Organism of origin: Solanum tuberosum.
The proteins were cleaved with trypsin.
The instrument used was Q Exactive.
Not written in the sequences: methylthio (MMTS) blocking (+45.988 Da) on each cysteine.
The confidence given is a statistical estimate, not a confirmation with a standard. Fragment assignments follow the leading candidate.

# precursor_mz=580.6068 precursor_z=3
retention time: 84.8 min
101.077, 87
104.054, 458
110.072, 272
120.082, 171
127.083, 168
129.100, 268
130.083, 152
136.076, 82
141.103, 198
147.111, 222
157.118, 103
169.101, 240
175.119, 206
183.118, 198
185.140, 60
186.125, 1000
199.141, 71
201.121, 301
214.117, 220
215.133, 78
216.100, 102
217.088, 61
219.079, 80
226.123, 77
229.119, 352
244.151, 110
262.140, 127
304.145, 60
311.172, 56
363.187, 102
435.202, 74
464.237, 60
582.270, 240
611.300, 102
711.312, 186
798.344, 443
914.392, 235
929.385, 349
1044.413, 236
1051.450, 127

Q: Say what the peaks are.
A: 147.111 y1+ +K | 262.140 y2+ +D | 363.187 y3+ +T | 464.237 y4+ +T | 611.300 y5+ +F | 914.392 y8+ +GMD | 1051.450 y9+ +H | 214.117 b2+ +NV | 186.125 a2+ | 216.100 TN internal | 104.054 imm. M | 110.072 imm. H | 120.082 imm. F

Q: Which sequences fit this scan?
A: NVLTNFHGMDFTTDK (99%)
Likely interfering peptide: LDMSEFMER [z=2] - 175.119 y1+ | 229.119 b2+ | 435.202 y3+ | 582.270 y4+ | 711.312 y5+ | 798.344 y6+ | 929.385 y7+ | 1044.413 y8+